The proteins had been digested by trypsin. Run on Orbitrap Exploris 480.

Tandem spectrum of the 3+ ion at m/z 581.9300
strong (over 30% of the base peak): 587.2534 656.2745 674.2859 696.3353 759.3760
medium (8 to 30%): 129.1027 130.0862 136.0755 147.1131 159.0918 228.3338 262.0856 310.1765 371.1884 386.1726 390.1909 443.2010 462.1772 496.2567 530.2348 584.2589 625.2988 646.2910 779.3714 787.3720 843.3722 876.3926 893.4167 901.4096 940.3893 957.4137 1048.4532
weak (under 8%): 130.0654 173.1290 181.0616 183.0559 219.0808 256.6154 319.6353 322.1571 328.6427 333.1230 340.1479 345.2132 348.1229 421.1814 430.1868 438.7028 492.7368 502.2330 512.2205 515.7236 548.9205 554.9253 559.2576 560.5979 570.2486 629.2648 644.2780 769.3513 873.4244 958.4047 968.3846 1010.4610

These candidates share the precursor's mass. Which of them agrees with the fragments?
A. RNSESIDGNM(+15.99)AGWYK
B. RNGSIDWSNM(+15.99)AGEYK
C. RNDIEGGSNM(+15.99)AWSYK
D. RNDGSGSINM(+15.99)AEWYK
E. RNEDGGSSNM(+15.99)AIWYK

(D)
Ion types: b and y; matched: 5 for A, 3 for B, 5 for C, 14 for D and 4 for E.

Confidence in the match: very high
Ions assigned:
m/z 129.1027: y1-18
m/z 130.0862: y1-17
m/z 136.0755: imm Y
m/z 147.1131: y1
m/z 159.0918: imm W
m/z 219.0808: int(M(+15.99)A)
m/z 256.6154: b5-18^2+
m/z 262.0856: int(NM(+15.99))
m/z 310.1765: y2
m/z 328.6427: b7-18^2+
m/z 333.1230: int(NM(+15.99)A)
m/z 348.1229: int(M(+15.99)AE)
m/z 443.2010: b4
m/z 496.2567: y3
m/z 512.2205: b5-18
m/z 515.7236: b10-18^2+
m/z 530.2348: b5
m/z 559.2576: a6
m/z 560.5979: precursor-64^3+
m/z 587.2534: b6
m/z 625.2988: y4
m/z 646.2910: a7
m/z 656.2745: b7-18
m/z 674.2859: b7
m/z 696.3353: y5
m/z 759.3760: a8
m/z 779.3714: y6-64
m/z 787.3720: b8
m/z 843.3722: y6
m/z 873.4244: a9
m/z 893.4167: y7-64
m/z 901.4096: b9
m/z 940.3893: y7-17
m/z 957.4137: y7
m/z 1048.4532: b10